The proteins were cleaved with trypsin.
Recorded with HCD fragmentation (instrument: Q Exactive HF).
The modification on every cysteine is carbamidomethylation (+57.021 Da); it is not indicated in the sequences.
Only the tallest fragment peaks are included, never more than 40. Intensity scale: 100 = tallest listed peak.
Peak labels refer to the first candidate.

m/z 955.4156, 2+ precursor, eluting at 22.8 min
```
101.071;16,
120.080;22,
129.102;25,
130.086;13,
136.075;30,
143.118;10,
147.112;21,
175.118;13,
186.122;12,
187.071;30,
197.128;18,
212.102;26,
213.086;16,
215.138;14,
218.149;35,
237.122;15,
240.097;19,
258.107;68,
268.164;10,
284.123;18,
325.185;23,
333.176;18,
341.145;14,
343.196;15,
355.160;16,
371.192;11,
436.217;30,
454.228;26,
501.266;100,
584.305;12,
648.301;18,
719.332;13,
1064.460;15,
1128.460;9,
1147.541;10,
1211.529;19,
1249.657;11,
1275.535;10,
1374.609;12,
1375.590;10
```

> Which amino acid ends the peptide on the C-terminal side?
Lysine (K)

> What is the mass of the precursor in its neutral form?
1908.817 Da; that is (m/z − 1.00728) times 2.

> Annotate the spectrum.
147.112  y(1)
218.149  y(2)
333.176  y(3)
501.266  y(5)
648.301  y(6)
719.332  y(7)
1128.460  y(10)
1275.535  y(11)
187.071  b(2)
258.107  b(3)
371.192  b(4)
129.102  y(1)-H2O
130.086  y(1)-NH3
584.305  y(6)-CH4SO
1211.529  y(11)-CH4SO
240.097  b(3)-H2O
454.228  b(5)-H2O
343.196  a(4)
197.128  int. LT-H2O
215.138  int. LT
284.123  int. PAD
355.160  int. PADA
120.080  imm(F)
136.075  imm(Y)

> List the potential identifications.
EGALTYFDM(ox)FAM(ox)PADAK
Certainty: very high, 99%

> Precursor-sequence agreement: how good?
Taking 955.4210 as the calculated m/z, the error equals -5.6 ppm.

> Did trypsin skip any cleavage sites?
Zero missed sites.

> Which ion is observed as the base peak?
m/z 501.266: y(5), the last 5 residues (PADAK), charge 1+.

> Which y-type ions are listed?
y1, y2, y3, y5, y6, y7, y10 and y11.